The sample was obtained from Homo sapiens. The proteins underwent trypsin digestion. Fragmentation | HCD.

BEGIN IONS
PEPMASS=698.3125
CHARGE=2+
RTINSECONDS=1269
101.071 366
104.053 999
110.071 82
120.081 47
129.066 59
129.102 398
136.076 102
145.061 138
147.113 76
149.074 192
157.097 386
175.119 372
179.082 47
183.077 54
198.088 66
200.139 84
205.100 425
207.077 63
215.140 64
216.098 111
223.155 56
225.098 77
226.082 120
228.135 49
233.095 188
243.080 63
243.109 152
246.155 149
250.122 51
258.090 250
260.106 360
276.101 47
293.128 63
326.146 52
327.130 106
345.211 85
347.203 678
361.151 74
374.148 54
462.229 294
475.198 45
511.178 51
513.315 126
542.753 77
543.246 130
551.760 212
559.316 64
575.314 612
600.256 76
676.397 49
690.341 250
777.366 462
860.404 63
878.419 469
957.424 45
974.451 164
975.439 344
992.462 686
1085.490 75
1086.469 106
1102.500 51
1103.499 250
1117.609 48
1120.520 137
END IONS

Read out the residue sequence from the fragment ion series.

Converting the precursor at m/z 698.3125 (2+) to neutral mass gives 1394.610 Da.

Here is the y series, read from the C-terminus and starting from water plus a proton (19.018):
y1 175.119: +156.101 = R
y2 246.155: +71.036 = A
y3 347.203: +101.048 = T
y4 462.229: +115.026 = D
y5 575.314: +113.085 = L/I
y6 690.341: +115.027 = D
y7 777.366: +87.025 = S
y8 878.419: +101.053 = T
y9 992.462: +114.043 = N
y10 1120.520: +128.058 = Q
From the last y ion to the intact peptide (MH+): 275.10 = maybe M(+15.99) + Q; order not shown

b-ion series, N-terminus onward, starting at 1.007 (a proton):
b 145.061: +144.054 = maybe G + S; order not shown
b 276.101: +131.040 = M

So far the sequence reads [144.054 Da]MQNTSDLDTAR, with masses in place of the unread parts. L is written for L/I.

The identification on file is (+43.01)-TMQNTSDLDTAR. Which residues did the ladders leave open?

Gap 144.054 -> (+43.01)-T (144.053)
The peptide's calculated mass is 1394.610 Da.

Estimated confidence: confident
Marked peaks:
| m/z | ion |
|---|---|
| 101.071 | immonium Q |
| 104.053 | immonium M |
| 145.061 | b1 |
| 175.119 | y1 |
| 198.088 | internal NT-H2O |
| 216.098 | internal NT |
| 243.109 | internal QN |
| 246.155 | y2 |
| 258.090 | b2-H2O |
| 260.106 | internal MQ |
| 276.101 | b2 |
| 347.203 | y3 |
| 374.148 | internal MQN |
| 462.229 | y4 |
| 475.198 | internal MQNT |
| 551.760 | y10-H2O++ |
| 575.314 | y5 |
| 690.341 | y6 |
| 777.366 | y7 |
| 860.404 | y8-H2O |
| 878.419 | y8 |
| 974.451 | y9-H2O |
| 975.439 | y9-NH3 |
| 992.462 | y9 |
| 1103.499 | y10-NH3 |
| 1120.520 | y10 |